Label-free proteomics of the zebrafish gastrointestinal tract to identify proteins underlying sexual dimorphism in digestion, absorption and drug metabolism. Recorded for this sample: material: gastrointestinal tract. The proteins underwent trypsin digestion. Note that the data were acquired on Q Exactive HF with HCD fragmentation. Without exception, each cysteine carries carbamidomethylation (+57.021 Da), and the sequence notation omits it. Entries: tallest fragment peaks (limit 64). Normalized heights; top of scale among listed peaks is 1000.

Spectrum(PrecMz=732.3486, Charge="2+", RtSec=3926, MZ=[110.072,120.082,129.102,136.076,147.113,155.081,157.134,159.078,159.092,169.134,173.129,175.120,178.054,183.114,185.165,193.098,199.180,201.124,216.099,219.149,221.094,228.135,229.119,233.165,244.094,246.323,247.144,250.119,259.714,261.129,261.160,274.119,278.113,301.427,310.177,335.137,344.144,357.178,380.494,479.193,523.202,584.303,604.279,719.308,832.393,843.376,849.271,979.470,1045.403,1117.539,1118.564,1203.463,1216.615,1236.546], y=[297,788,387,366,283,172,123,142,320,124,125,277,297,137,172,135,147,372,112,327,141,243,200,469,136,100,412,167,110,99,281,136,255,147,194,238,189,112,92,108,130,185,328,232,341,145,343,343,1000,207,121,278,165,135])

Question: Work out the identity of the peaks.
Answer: y1+ 175.120; y5+ 604.279; y6+ 719.308; y7+ 832.393; y8+ 979.470; y10+ 1236.546; b2+ 228.135; b3+ 357.178; b7-NH3+ 843.376; internal GDA 244.094; imm. F 120.082; imm. W 159.092

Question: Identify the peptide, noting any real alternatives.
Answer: LNEQFLDGDAWR
Posterior probability: 99%

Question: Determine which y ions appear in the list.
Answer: y1, y5, y6, y7, y8 and y10.

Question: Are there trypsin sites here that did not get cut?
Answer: Zero.